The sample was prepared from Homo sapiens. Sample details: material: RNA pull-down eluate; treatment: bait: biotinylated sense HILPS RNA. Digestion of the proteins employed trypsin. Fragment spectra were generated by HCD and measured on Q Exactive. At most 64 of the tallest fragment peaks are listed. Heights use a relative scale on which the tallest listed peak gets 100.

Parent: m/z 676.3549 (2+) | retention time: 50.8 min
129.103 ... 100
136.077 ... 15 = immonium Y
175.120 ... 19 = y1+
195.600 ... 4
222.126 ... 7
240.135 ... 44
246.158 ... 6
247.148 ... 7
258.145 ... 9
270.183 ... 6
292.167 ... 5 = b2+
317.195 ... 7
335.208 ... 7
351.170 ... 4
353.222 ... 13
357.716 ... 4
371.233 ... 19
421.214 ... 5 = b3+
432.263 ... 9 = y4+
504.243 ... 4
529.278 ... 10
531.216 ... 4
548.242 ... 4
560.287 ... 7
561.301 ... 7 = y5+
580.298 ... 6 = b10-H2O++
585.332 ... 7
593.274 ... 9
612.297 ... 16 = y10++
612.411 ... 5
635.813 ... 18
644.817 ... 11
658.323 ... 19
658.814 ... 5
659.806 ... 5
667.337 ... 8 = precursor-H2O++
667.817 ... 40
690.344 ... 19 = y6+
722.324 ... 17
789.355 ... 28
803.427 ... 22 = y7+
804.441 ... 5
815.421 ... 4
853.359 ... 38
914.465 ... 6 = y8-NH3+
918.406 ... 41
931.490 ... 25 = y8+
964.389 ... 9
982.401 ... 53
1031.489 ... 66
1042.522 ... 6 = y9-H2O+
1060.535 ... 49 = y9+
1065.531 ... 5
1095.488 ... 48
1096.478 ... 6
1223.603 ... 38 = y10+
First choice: KYEQIEEGTVR
Conf.: good, 90%
Chemical formula: C58H94N16O21 | Theoretical neutral mass: 1350.6779 Da | Precursor error: +12.8 ppm | Bonds covered: 8 of 10 | Precursor neutral mass: 1350.695 Da | Residues the ladder does not order: G8-V10
Likely co-fragmented peptide: EKLEMEM[Oxidation]EAAR/2 at m/z 676.82, with y2+ 246.16, b2+ 258.15, y3+ 317.20, b3+ 371.23, y5+ 593.27, y7+ 853.36, y8+ 982.40, y9+ 1095.49